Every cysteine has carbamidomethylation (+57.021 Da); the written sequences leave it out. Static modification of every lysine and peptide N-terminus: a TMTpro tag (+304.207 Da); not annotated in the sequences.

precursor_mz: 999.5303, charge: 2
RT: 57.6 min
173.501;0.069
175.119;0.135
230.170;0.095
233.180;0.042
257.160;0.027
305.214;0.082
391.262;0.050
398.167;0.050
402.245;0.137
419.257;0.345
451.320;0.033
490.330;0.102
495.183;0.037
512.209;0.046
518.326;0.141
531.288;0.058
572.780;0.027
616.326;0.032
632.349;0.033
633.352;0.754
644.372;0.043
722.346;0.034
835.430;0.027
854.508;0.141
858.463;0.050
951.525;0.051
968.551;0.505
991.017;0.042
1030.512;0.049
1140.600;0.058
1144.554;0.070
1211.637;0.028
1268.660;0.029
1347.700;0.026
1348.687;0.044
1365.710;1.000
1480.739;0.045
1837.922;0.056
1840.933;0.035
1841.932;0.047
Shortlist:
1) NVDPGAGDNPLIEQVR | 99%
Error: -2.1 ppm | Matched intensity: 89% | Bonds covered: 12 of 15 | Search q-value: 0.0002 | Taxon: Rattus norvegicus | Precursor neutral mass: 1997.046 Da | Order taken from the database: G7-D8, P10-L11, Q14-V15
Interpreted peaks: y1 = 175.12, y3 = 402.25, y4 = 531.29, y5 = 644.37, y7 = 854.51, y8 = 968.55, y10 = 1140.60, y11 = 1211.64, y12 = 1268.66, y13 = 1365.71, y14 = 1480.74, b1 = 419.26, b2 = 518.33, b3 = 633.35, b6 = 858.46, b8 = 1030.51, b9 = 1144.55, y2-NH3 = 257.16, y8-NH3 = 951.53, y13-H2O = 1347.70, y13-NH3 = 1348.69, b3-NH3 = 616.33, a1 = 391.26, a2 = 490.33, prec-NH3++ = 991.02, int. PGAGD = 398.17, int. PGAGDN = 512.21, tag ion = 305.21

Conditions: Derived from Rattus norvegicus. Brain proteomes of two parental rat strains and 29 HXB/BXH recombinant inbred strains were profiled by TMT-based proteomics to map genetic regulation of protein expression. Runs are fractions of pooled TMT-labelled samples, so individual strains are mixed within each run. Experimental condition: material: whole brain. enzyme=trypsin. Note that the data were acquired on Orbitrap Fusion with HCD fragmentation.